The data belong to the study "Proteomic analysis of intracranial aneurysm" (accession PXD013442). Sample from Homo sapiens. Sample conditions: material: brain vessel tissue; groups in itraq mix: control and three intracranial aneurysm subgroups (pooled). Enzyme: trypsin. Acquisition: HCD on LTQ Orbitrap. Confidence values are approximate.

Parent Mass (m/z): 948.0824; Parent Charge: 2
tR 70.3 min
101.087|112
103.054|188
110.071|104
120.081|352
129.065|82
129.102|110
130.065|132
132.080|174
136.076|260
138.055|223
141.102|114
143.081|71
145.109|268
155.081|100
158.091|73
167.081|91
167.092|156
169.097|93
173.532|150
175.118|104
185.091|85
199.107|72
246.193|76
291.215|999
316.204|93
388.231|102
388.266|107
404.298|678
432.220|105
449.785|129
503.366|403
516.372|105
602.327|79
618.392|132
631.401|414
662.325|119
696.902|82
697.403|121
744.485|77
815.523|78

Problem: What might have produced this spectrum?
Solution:
* [+144.1021]-VK[+144.1021]DLATVYVDVLK[+144.1021], very strong

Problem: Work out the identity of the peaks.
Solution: 136.076 [immonium Y]; 145.109 [whole tag]; 291.215 [y1]; 388.231 [internal K[+144.1021]D]; 404.298 [y2]; 449.785 [b6-H2O 2+]; 503.366 [y3]; 516.372 [b2]; 618.392 [y4]; 631.401 [b3]; 696.902 [b10 2+]; 697.403 [b10 2+ isotope]; 744.485 [b4]; 815.523 [b5]

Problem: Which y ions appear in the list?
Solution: y1, y2, y3 and y4.